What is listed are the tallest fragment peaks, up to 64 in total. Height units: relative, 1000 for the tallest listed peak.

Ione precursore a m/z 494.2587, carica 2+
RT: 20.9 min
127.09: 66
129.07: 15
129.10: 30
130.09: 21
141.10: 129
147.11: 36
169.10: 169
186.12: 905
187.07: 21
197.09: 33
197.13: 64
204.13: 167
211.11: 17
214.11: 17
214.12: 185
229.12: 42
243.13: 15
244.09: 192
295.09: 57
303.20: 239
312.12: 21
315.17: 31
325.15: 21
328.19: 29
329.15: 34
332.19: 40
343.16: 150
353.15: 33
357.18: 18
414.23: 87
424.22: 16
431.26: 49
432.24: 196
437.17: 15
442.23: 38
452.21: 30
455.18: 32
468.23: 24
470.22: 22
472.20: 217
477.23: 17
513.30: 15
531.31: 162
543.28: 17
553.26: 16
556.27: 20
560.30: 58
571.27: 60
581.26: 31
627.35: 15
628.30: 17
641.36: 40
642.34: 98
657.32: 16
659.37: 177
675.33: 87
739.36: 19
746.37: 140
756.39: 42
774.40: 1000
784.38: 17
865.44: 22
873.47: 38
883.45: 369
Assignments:
147.11	y1
204.13	y2
303.20	y3
432.24	y4
531.31	y5
659.37	y6
774.40	y7
873.47	y8
214.12	b2
329.15	b3
556.27	b5
784.38	b7
129.10	y1-H2O
130.09	y1-NH3
414.23	y4-H2O
513.30	y5-H2O
641.36	y6-H2O
642.34	y6-NH3
756.39	y7-H2O
197.09	b2-NH3
312.12	b3-NH3
186.12	a2
211.11	int VE-H2O
229.12	int VE
244.09	int DQ
328.19	int VEV
343.16	int VDQ
357.18	int QVE
442.23	int VDQV
472.20	int DQVE
Potential peptides:
  NVDQVEVGK (confidence 99%)
Precursor mass error: -0.4 ppm; Cleavages seen: 8 of 8; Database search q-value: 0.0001; Order taken from the database: none

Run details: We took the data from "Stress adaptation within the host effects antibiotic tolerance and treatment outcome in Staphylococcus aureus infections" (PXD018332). The sample material stems from Staphylococcus aureus. Sample details: extract: insoluble protein fraction, trypsin digest. Protein cleavage by trypsin. For these measurements the instrument was Q Exactive.